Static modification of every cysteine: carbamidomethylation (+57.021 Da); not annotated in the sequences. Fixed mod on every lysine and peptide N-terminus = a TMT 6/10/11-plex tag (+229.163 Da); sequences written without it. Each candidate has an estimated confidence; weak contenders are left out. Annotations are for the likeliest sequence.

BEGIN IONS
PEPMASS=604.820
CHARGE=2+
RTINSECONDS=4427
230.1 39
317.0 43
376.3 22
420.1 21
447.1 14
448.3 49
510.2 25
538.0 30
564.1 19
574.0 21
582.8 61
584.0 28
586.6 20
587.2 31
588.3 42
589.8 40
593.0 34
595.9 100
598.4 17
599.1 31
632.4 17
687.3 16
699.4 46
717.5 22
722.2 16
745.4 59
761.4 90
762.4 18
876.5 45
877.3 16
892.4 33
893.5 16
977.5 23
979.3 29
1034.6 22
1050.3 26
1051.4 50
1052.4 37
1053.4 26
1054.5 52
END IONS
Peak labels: 761.4 y7; 892.4 y8; 317.0 b1; 448.3 b2; 632.4 b4; 745.4 b5; 876.5 b6; 977.5 b7; 1034.6 b8; 420.1 a2; 717.5 a5; 447.1 y8(2+) or y4-NH3; 595.9 parent-H2O(2+); 762.4 y7 iso1; 877.3 b6 iso1; 893.5 y8 iso1
Possible identities:
1. SMPSLMTGR - very strong
Modifications: only the fixed ones; Share of listed intensity explained: 44%; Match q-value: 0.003; Observed mass: 1207.625 Da

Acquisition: Species listed for the study: Homo sapiens and Mus musculus. Conditions of this sample: material: hippocampus; tmt channels: Ubqln2 knockout and wild type littermates mixed; method: TMT10-plex SPS-MS3, Orbitrap Fusion; fraction: 12. Enzyme: trypsin. Fragmentation was done with CID. Fragment masses are of low resolution, good to about 0.5 m/z.